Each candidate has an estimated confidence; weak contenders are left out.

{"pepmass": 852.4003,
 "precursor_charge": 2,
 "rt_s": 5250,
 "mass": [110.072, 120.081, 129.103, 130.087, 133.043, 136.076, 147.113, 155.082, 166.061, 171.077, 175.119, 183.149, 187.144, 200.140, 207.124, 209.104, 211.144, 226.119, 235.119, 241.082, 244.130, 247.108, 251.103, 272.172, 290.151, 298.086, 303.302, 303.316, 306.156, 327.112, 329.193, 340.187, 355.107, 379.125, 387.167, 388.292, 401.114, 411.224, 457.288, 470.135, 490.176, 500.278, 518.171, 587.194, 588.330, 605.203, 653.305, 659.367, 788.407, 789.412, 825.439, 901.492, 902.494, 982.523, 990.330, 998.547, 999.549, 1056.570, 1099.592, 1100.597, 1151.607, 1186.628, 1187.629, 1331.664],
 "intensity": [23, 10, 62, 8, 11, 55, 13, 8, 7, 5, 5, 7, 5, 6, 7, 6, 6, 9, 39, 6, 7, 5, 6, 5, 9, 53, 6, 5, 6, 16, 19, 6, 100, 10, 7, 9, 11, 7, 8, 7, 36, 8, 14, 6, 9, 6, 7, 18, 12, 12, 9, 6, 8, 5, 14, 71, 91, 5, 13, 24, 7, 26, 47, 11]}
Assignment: C(+39.99)GPGYSTPLEAMKGPR (0.70); or none of these (0.30)
Identified fragments: 136.076 (immonium Y); 155.082 (internal GP); 175.119 (y1); 183.149 (internal PL-28); 211.144 (internal PL); 251.103 (internal YS); 272.172 (y2); 298.086 (b3); 327.112 (a4); 329.193 (y3); 340.187 (internal PLE); 355.107 (b4); 411.224 (internal PLEA); 457.288 (y4); 490.176 (a5); 518.171 (b5); 587.194 (b6-18); 588.330 (y5); 605.203 (b6); 659.367 (y6); 788.407 (y7); 901.492 (y8); 998.547 (y9); 1099.592 (y10); 1186.628 (y11)

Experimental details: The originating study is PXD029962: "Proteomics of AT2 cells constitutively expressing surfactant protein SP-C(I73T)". This one is from Mus musculus. Conditions of this sample: strain: C57BL/6J; material: isolated lung alveolar type 2 cells; genotype: Sftpc I73T knock-in (I73T/CreERT). Protease: trypsin. The spectra come from Q Exactive HF, and fragmentation was by HCD.